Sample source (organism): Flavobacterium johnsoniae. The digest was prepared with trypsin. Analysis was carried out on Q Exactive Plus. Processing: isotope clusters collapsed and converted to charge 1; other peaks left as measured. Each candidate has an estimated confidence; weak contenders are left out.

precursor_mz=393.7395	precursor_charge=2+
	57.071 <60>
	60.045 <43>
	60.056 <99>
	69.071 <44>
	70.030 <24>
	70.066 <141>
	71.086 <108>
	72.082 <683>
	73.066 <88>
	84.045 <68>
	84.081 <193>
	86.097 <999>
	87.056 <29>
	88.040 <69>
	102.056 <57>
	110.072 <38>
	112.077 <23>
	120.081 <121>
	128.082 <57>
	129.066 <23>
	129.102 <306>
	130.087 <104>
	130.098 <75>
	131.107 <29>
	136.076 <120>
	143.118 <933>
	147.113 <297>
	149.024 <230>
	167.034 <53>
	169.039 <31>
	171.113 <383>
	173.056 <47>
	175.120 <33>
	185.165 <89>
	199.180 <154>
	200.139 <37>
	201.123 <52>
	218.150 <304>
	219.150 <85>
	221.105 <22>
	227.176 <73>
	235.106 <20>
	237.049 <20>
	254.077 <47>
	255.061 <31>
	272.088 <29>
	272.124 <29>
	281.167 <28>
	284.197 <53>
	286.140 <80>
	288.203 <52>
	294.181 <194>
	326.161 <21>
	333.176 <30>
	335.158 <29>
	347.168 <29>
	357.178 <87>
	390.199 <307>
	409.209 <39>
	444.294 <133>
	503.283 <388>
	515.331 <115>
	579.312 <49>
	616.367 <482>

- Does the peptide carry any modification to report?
  Negative.

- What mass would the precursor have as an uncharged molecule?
  Multiplying (m/z − 1.00728) by 2 gives a neutral mass of 785.464 Da.

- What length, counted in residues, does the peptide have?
  The peptide has 8 residues.

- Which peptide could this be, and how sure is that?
  AVIIGDAK - very strong

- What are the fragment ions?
  147.113 [y1 +K], 218.150 [y2 +A], 333.176 [y3 +D], 390.199 [y4 +G], 503.283 [y5 +I], 616.367 [y6 +I], 171.113 [b2 +AV], 284.197 [b3 +I], 129.102 [y1-H2O], 130.087 [y1-NH3], 200.139 [y2-H2O], 201.123 [y2-NH3], 143.118 [a2], 173.056 [internal-GD], 199.180 [internal-II-CO], 227.176 [internal-II], 286.140 [internal-IGD], 357.178 [internal-IGDA], 72.082 [Imm-V], 84.081 [Imm-K-NH3], 86.097 [Imm-L/I], 88.040 [Imm-D]

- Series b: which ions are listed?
  b2 and b3.

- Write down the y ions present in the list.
  y1, y2, y3, y4, y5 and y6.

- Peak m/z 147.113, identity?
  What appears at m/z 147.113 is y1, namely the last residue (K), charge 1+.

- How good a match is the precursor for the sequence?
  Computed m/z 393.7396, giving -0.3 ppm error.